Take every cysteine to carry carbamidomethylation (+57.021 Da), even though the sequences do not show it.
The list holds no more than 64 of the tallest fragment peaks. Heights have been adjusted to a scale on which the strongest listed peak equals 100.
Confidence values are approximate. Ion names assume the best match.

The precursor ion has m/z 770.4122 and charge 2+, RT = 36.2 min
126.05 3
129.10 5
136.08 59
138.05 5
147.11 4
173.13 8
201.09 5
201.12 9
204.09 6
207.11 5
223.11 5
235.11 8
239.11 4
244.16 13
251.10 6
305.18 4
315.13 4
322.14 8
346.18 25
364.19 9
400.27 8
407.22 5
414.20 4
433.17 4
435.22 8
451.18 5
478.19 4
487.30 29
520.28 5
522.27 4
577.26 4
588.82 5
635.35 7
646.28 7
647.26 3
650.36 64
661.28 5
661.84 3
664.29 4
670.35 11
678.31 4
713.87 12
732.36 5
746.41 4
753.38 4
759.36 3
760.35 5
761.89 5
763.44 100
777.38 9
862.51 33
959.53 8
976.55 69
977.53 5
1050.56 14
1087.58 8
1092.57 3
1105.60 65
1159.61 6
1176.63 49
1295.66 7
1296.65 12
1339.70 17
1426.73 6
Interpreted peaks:
- y1, 147.11
- y2, 244.16
- y3, 400.27
- y4, 487.30
- y5, 650.36
- y6, 763.44
- y7, 862.51
- y8, 976.55
- y9, 1105.60
- y10, 1176.63
- y10 2+, 588.82
- y11, 1339.70
- y11 2+, 670.35
- y12, 1426.73
- y12 2+, 713.87
- b2, 201.12
- b4, 435.22
- b6, 678.31
- b7, 777.38
- b11, 1296.65
- y1-H2O, 129.10
- y8-NH3, 959.53
- y9-H2O, 1087.58
- y10-NH3, 1159.61
- y11-NH3 2+, 661.84
- b3-H2O, 346.18
- b6-NH3, 661.28
- b7-H2O, 759.36
- b7-NH3, 760.35
- a2, 173.13
- prec-NH3 2+, 761.89
- int AE, 201.09
- int YA-CO, 207.11
- int SY-CO, 223.11
- int YA, 235.11
- int SY, 251.10
- int AEN, 315.13
- int SYA, 322.14
- int AENV, 414.20
- int SYAE, 451.18
- int YAEN, 478.19
- int LYSR, 520.28
- imm(Y), 136.08
Possible peptides:
- LSYAENVLYSRPK (confidence 0.99)
Modifications: none | Elemental formula: C70H110N18O21 | Precursor error: +0.4 ppm | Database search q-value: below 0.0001 | Protein: Acetoacetyl-CoA synthetase (SMACR_04065, A0A8S8ZZH3) | Residues: 158-170 | Protein's organism: Sordaria macrospora | Measured neutral mass: 1538.810 Da | Order not shown by the fragments: none

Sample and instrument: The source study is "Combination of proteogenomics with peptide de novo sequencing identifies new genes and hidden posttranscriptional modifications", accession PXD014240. The biological material was derived from Sordaria macrospora. Digestion: trypsin.